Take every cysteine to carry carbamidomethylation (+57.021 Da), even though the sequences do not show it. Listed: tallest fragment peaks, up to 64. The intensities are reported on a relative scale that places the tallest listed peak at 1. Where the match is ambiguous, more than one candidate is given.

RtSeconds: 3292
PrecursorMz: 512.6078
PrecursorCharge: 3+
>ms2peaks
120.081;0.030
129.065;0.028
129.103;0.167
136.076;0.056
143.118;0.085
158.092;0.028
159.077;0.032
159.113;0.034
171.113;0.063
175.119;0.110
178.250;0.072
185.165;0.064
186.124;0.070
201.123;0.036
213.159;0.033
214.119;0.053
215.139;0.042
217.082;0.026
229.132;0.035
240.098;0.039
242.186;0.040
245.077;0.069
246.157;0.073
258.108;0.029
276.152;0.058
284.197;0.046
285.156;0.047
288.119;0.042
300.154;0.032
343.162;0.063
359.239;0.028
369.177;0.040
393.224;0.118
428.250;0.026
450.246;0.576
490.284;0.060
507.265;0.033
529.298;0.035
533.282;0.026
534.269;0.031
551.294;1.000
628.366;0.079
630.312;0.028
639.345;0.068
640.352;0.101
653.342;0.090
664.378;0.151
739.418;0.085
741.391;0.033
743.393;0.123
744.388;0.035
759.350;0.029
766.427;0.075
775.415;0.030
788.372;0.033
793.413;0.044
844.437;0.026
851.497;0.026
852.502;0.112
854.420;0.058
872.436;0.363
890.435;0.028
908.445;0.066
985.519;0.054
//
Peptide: LKGETVDEITGFAR
Estimated confidence: 95%
Runners-up: n/a
Mass error: +1.6 ppm | Intensity explained: 66% | Backbone bonds with an ion: 11 of 13 | Protein match: Anthranilate phosphoribosyltransferase (trpD, A0A1D7XAZ0) | Protein positions: 46-59 | Neutral mass: 1534.802 Da
Fragment ions: 120.081 is Imm-F | 158.092 is y_1-NH3 | 159.077 is internal TG | 175.119 is y_1 | 186.124 is internal KG | 201.123 is internal TV | 215.139 is internal IT | 217.082 is internal DE-CO | 229.132 is y_2-NH3 | 242.186 is b_2 | 245.077 is internal DE | 246.157 is y_2 | 276.152 is y_5²⁺ | 288.119 is internal GET | 393.224 is y_3 | 428.250 is b_4 | 450.246 is y_4 | 529.298 is b_5 | 533.282 is y_5-H2O | 534.269 is y_5-NH3 | 551.294 is y_5 | 628.366 is b_6 | 664.378 is y_6 | 743.393 is b_7 | 775.415 is y_7-H2O | 793.413 is y_7 | 844.437 is a_8 | 854.420 is b_8-H2O | 872.436 is b_8 | 890.435 is y_8-H2O | 908.445 is y_8 | 985.519 is b_9
Likely co-fragmented peptide: EQLYMAIR/2 at m/z 512.27, with 258.108 is b_2 | 359.239 is y_3 | 490.284 is y_4 | 653.342 is y_5 | 766.427 is y_6

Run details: The sample was prepared from Moorella thermoacetica ATCC 39073. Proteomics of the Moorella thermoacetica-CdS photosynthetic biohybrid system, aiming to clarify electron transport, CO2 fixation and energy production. Experimental condition: strain: ATCC 39073. Protease used: trypsin. Fragmentation: HCD; instrument: Orbitrap Fusion Lumos.